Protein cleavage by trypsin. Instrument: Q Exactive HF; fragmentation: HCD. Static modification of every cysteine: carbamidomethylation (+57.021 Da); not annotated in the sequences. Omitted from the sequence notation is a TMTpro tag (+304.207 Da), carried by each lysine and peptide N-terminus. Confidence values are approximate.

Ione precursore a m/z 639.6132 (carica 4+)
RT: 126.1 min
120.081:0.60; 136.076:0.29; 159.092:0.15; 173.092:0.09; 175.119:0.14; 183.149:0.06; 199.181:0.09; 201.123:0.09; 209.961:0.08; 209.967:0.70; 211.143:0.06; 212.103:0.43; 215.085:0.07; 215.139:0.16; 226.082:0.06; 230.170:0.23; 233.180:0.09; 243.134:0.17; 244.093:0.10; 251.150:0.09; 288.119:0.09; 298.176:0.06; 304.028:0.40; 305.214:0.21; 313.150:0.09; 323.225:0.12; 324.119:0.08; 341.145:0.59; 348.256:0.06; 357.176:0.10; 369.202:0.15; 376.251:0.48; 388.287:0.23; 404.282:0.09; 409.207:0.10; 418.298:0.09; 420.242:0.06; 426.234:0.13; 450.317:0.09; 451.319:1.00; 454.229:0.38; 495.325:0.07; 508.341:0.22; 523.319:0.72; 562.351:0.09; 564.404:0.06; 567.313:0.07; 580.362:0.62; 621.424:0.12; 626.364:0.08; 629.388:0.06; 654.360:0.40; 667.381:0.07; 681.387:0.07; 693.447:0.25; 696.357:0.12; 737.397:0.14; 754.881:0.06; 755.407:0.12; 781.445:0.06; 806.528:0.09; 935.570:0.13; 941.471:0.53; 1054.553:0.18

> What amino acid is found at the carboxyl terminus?
Residue: lysine (K).

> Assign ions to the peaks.
y1 +K (451.319), y2 +E (580.362), y3 +L (693.447), y4 +L (806.528), y5 +E (935.570), b1 +A (376.251), b2 +F (523.319), b3 +M (654.360), b4 +T (755.407), b6 +AD (941.471), b7 +L (1054.553), y2-H2O (562.351), b4-H2O (737.397), a1 (348.256), a2 (495.325), a3 (626.364), internal-TA (173.092), internal-LP-CO (183.149), internal-LP (211.143), internal-PN (212.103), internal-EL-CO (215.139), internal-NE-H2O (226.082), internal-EL (243.134), internal-NE (244.093), internal-TAD (288.119), internal-PNE (341.145), internal-NEL (357.176), internal-LPNE (454.229), internal-PNELI (567.313), internal-PNELIE (696.357), immonium F (120.081), whole tag (305.214)

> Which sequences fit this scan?
AFMTADLPNELIELLEK
Match probability: 0.99

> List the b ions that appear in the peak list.
b1, b2, b3, b4, b6 and b7.

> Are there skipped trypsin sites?
No site was missed.